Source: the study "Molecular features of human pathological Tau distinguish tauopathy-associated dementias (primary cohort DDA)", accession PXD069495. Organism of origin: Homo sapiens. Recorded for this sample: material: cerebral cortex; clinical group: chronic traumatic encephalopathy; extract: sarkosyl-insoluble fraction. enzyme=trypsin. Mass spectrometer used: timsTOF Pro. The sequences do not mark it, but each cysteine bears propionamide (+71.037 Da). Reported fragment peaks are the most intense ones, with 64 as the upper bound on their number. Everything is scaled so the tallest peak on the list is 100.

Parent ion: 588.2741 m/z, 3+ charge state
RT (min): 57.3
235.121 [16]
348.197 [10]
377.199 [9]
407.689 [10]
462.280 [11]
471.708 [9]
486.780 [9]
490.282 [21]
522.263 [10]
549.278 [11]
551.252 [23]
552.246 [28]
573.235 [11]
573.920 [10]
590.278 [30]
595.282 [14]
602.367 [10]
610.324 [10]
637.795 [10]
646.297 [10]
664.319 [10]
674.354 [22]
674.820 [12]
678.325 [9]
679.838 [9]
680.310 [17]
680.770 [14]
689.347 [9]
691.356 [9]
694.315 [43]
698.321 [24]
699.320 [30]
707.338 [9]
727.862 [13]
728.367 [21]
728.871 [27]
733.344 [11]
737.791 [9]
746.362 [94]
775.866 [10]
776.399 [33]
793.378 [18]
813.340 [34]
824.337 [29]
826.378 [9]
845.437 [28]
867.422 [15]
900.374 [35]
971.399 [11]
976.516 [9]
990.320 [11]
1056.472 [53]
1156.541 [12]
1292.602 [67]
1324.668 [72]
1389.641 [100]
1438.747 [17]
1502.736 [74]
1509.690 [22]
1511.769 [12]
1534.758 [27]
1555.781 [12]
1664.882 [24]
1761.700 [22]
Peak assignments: 377.199 is y(3); 551.252 is y(4); 698.321 is y(5); 813.340 is y(6); 900.374 is y(7); 1056.472 is y(9); 1292.602 is y(11); 1389.641 is y(12); 1502.736 is y(13); 680.310 is y(5)-H2O; 637.795 is y(11)-H2O^2; 590.278 is b(5)-H2O; 689.347 is b(6)-H2O; 746.362 is b(7)-H2O; 845.437 is b(8)-H2O; 235.121 is internal PH; 490.282 is internal PHVGV
Peptide candidates:
1. EMLPHVGVSDFCETK, 0.99
Elemental formula: C76H119N19O25S2
Calculated mass: 1761.8066 Da
Share of listed intensity explained: 45%
Bond coverage: 9 of 14
Source protein: DNA-directed RNA polymerase II subunit RPB2 (POLR2B, P30876)
Location: 346-360
Protein's organism: Homo sapiens
Measured neutral mass: 1761.800 Da
Residues the ladder does not order: E1-M2, H5-V6, G7-V8, E13-K15